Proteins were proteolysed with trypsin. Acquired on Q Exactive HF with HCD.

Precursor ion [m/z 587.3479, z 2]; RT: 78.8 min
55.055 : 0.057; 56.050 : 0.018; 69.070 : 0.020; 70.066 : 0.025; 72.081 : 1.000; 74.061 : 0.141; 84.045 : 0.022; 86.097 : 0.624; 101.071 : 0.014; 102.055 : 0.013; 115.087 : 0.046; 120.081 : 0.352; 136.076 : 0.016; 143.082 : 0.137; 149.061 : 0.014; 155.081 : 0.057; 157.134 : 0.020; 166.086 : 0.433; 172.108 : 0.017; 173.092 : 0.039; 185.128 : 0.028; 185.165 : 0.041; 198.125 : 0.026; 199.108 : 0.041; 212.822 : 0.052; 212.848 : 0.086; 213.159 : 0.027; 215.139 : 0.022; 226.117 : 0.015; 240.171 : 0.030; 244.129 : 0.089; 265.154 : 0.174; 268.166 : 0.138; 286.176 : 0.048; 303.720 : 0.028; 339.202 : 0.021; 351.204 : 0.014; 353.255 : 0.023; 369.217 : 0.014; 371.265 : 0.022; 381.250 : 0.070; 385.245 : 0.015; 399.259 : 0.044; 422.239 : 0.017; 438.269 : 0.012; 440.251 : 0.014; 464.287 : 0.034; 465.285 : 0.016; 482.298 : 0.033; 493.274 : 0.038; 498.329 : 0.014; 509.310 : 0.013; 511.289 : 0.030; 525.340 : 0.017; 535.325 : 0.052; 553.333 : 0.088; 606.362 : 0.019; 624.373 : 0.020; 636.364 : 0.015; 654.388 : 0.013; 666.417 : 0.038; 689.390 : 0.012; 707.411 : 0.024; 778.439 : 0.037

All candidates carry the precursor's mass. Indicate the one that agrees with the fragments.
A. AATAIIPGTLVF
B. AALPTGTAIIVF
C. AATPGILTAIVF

Option: C; peptide: AATPGILTAIVF.

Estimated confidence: almost certain
Fragment ions: immonium P at 70.07; immonium V at 72.08; immonium T at 74.06; immonium L/I at 86.10; a2 at 115.09; immonium F at 120.08; b2 at 143.08; internal-PG at 155.08; internal-AI-CO at 157.13; y1 at 166.09; internal-AT at 173.09; internal-AI at 185.13; internal-IV-CO at 185.17; internal-TP at 199.11; internal-IV at 213.16; internal-LT at 215.14; b3-H2O at 226.12; b3 at 244.13; y2 at 265.15; internal-PGI at 268.17; internal-LTA at 286.18; internal-PGIL at 381.25; internal-GILT at 385.25; internal-ILTA at 399.26; internal-PGILT at 482.30; b6-H2O at 493.27; b6 at 511.29; internal-PGILTA at 553.33; b7-H2O at 606.36; b7 at 624.37; b8-H2O at 707.41; b9-H2O at 778.44